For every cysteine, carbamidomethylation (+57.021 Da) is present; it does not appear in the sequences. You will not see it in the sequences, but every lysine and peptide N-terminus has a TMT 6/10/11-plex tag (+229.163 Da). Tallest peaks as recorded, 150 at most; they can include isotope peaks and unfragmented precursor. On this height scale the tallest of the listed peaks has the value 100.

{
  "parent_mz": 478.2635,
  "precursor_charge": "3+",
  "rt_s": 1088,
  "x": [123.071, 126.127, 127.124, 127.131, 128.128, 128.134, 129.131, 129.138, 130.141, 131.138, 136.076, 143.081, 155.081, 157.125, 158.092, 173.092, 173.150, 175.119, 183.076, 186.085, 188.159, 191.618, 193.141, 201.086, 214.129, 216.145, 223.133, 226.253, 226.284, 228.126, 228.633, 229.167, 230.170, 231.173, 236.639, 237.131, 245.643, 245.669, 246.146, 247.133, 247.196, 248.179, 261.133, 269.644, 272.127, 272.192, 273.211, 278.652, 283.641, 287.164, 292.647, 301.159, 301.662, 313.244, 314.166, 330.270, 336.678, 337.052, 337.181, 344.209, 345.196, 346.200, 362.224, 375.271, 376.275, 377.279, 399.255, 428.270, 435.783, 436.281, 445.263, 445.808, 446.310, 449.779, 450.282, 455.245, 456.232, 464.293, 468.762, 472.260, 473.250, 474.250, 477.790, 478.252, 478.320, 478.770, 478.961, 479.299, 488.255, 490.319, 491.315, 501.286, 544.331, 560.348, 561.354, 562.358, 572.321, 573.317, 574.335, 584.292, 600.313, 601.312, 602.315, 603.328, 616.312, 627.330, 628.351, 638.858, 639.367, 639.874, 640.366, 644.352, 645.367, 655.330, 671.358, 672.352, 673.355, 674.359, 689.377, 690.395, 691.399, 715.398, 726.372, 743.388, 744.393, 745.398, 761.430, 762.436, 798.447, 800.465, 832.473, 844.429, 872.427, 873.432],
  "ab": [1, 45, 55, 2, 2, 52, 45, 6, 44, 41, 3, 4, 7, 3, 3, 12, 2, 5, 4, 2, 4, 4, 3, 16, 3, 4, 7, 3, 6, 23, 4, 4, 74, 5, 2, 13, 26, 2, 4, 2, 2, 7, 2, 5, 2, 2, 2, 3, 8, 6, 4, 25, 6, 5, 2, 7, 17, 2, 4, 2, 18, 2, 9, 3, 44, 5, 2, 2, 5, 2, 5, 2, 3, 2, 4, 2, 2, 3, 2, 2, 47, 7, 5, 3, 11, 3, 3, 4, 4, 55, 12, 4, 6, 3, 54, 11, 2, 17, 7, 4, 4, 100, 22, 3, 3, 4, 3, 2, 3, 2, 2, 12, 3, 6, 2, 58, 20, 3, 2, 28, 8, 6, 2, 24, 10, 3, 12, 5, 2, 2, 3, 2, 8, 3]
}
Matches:
* DQQAAEANK - 99%
Modified residues: only the fixed ones
Molecular formula: C54[13C]8H103N15[15N]2O21
Precursor mass error: -2.6 ppm
Cleavages seen: 8 of 8
Source protein: Ankyrin repeat and KH domain-containing protein 1 (ANKHD1, Q8IWZ3)
Residues the ladder does not order: none
Peak identities:
y1	376.28
y2	490.32
y3	561.35
y4	690.40
y5	761.43
y6	832.47
b1	345.20
b2	473.25
b3	601.31
b4	672.35
b5	743.39
b6	872.43
y3-NH3	544.33
b2-H2O	455.25
b2-NH3	456.23
b3-NH3	584.29
b4-NH3	655.33
a2	445.26
a3	573.32
a4	644.35
a6	844.43
precursor-H2O+++	472.26
int AA	143.08
int AE-CO	173.09
int AE-H2O	183.08
int AE	201.09
whole tag	230.17
tag reporter	126.13
tag reporter	127.12
tag reporter	127.13
tag reporter	128.13
tag reporter	128.13
tag reporter	129.13
tag reporter	129.14
tag reporter	130.14
tag reporter	131.14
whole tag isotope	231.17
b1 isotope	346.20
y1 isotope	377.28
b2 isotope	474.25
y3 isotope	562.36
b3 isotope	602.32
b4 isotope	673.36
b4 2nd isotope	674.36
y4 isotope	691.40
b5 isotope	744.39
b5 2nd isotope	745.40
y5 isotope	762.44
b6 isotope	873.43

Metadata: Species sampled: Homo sapiens. Conditions of this sample: strain: SaOS-2; material: osteosarcoma cells; tmt mix: MST4 overexpression and empty vector control, three replicates each. Protein cleavage by trypsin. MS/MS on Orbitrap Fusion, fragmentation by HCD.